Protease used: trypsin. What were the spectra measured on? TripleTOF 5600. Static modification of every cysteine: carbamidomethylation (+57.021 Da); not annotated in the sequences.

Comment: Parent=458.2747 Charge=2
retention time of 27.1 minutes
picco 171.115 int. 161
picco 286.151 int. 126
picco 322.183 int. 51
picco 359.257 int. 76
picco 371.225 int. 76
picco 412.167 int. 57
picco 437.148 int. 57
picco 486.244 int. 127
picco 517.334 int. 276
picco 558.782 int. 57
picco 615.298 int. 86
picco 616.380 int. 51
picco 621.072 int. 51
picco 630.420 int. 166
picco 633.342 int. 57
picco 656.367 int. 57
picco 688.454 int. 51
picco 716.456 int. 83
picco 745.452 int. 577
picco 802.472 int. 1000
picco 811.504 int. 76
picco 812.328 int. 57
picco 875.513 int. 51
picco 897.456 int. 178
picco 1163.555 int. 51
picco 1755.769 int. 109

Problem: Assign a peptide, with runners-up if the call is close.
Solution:
1. LGDLSAVIK [99%]

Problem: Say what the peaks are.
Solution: 359.26: y3, 517.33: y5, 630.42: y6, 745.45: y7, 802.47: y8, 171.12: b2, 286.15: b3, 486.24: b5, 656.37: b7, 371.23: int LSAV

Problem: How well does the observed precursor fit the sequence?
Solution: Using the theoretical m/z of 458.2791, one obtains an error of -9.6 ppm.

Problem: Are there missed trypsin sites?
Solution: No site was missed.